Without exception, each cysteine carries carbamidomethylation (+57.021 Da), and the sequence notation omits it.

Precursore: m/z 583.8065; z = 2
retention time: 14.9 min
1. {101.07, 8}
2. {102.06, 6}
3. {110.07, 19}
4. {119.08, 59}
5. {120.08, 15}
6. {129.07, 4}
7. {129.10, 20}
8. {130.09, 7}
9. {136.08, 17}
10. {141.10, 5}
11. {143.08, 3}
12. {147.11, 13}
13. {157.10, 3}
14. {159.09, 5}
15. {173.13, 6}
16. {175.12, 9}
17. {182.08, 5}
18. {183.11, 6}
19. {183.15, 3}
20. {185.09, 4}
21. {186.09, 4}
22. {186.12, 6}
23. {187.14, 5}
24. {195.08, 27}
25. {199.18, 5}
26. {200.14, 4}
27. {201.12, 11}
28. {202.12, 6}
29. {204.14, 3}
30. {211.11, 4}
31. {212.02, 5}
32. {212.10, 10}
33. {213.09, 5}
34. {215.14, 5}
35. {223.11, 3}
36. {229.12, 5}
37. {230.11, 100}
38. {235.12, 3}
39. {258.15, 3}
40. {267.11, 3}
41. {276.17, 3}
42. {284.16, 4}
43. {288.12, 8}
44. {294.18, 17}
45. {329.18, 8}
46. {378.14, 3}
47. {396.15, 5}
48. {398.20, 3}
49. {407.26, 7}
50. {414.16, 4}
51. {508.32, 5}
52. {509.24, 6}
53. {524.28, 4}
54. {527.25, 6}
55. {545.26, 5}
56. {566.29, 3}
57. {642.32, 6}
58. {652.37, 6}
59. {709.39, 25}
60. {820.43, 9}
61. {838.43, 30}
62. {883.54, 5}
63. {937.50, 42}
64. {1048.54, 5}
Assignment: TQVEGGSTLFK
Posterior probability: 0.99
Modifications: none
Molecular formula: C51H83N13O18
Explained intensity: 58%
Organism: Saccharomyces cerevisiae
Observed mass: 1165.598 Da
Order taken from the database: T1-Q2, G6-S7
Fragment annotation: y1 (147.11), y2 (294.18), y3 (407.26), y4 (508.32), y6 (652.37), y7 (709.39), y8 (838.43), y9 (937.50), b2 (230.11), b3 (329.18), y1-H2O (129.10), y1-NH3 (130.09), y2-H2O (276.17), y8-H2O (820.43), y10-NH3 (1048.54), y10-H2O++ (524.28), b2-H2O (212.10), b2-NH3 (213.09), a2 (202.12), int TL-CO (187.14), int VE-CO (201.12), int VE-H2O (211.11), int TL (215.14), int VE (229.12), immonium Q (101.07), immonium E (102.06), immonium F (120.08)

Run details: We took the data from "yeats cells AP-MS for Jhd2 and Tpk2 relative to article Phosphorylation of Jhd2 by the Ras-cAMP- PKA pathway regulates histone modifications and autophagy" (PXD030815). Sample from Saccharomyces cerevisiae. Sample conditions: material: affinity-purified protein complexes from cell lysate; medium: YPD rich medium; time: grown to OD600 1.0; extract: anti-FLAG or IgG bead affinity purification, on-bead trypsin digest. The enzyme used for digestion was trypsin. The instrument in this experiment was Q Exactive HF; ions were fragmented by HCD.